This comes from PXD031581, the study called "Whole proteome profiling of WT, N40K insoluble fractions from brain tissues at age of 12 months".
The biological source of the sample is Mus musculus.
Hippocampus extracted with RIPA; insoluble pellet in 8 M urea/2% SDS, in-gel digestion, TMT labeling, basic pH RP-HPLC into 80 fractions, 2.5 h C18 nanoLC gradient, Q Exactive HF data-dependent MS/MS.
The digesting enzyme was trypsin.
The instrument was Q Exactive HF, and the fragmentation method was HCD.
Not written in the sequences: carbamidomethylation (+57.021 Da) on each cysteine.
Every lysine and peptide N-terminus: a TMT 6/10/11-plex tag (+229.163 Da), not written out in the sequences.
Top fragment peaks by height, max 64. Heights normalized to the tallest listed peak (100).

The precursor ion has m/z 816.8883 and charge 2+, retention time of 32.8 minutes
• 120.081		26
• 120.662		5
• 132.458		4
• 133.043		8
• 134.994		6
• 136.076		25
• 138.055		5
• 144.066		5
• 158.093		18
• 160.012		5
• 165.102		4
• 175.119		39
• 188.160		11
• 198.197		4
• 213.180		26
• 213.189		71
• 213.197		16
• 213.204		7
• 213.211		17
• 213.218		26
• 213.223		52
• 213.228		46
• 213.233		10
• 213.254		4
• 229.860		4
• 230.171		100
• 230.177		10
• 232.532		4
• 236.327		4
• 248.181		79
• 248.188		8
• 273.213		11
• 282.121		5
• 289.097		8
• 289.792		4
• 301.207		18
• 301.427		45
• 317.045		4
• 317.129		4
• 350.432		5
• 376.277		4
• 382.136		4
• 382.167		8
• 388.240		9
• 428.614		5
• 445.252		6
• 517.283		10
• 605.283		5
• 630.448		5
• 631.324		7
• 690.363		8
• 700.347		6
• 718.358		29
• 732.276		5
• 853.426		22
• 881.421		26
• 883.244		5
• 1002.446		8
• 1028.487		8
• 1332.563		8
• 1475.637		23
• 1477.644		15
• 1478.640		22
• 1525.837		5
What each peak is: y(1) +R = 175.119, y(4) +QAA = 445.252, y(5) +C = 605.283, y(8) +SYF = 1002.446, y(11) +SEN = 1332.563, b(1) +A = 301.207, b(2) +S = 388.240, b(3) +E = 517.283, b(4) +N = 631.324, b(5) +S = 718.358, b(6) +Y = 881.421, b(7) +F = 1028.487, y(1)-NH3 = 158.093, b(5)-H2O = 700.347, a(1) = 273.213, a(5) = 690.363, a(6) = 853.426, immonium F = 120.081, immonium C(cam) = 133.043, immonium Y = 136.076, cleaved tag = 230.171
Candidates, best first:
  ASENSYFCQAAR - 99%
PTMs: only the fixed ones; Chemical formula: C66[13C]4H106N19[15N]O23S; Mass error: +3.4 ppm; Bonds covered: 9 of 11; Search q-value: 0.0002; Taxon: Mus musculus; Neutral mass: 1631.762 Da